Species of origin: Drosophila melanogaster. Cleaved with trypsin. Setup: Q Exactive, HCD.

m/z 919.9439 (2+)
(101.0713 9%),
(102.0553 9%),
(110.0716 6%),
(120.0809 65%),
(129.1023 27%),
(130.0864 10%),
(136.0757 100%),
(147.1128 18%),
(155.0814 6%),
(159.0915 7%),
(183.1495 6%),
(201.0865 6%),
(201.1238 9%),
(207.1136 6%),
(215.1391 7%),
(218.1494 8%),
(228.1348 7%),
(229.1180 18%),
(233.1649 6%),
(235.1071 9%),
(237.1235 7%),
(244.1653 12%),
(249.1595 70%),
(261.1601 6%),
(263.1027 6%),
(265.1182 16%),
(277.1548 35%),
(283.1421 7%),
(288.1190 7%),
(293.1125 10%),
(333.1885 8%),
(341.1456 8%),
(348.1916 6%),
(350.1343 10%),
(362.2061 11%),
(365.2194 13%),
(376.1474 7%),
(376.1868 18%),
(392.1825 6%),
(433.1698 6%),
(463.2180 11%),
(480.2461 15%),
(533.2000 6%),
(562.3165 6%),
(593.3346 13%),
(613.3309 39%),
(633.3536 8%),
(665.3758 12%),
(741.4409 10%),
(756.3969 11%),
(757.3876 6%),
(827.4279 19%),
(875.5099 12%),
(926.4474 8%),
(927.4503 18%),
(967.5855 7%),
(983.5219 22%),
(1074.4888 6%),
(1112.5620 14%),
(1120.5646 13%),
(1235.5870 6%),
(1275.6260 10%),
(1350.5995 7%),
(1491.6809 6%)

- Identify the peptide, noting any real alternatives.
  LYADTYEGVAYLDFAK
Reliability: 0.99
Other possibilities: none

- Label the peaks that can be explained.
  imm. E	102.06
imm. F	120.08
y1-H2O	129.10
y1-NH3	130.09
imm. Y	136.08
y1	147.11
y2-NH3	201.12
internal-YA-CO	207.11
y2	218.15
internal-GVA	228.13
internal-LD	229.12
internal-YA	235.11
internal-TY-CO	237.12
a2	249.16
internal-DF	263.10
internal-TY	265.12
b2	277.15
internal-ADT	288.12
internal-YE	293.11
b3	348.19
internal-YAD	350.13
y3	365.22
internal-LDF	376.19
internal-YLD	392.18
b4	463.22
y4	480.25
y5	593.33
y6	756.40
y7	827.43
y9	983.52
y10	1112.56
y11	1275.63

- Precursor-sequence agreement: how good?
  Error in ppm: -2.3 (calculated m/z 919.9460).

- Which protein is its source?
  116 kDa U5 small nuclear ribonucleoprotein component (Dmel\CG4849, Q9VAX8), residues 329 to 344; the same sequence is also encoded elsewhere (other genes: 1).

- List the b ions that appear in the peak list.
  b2, b3 and b4.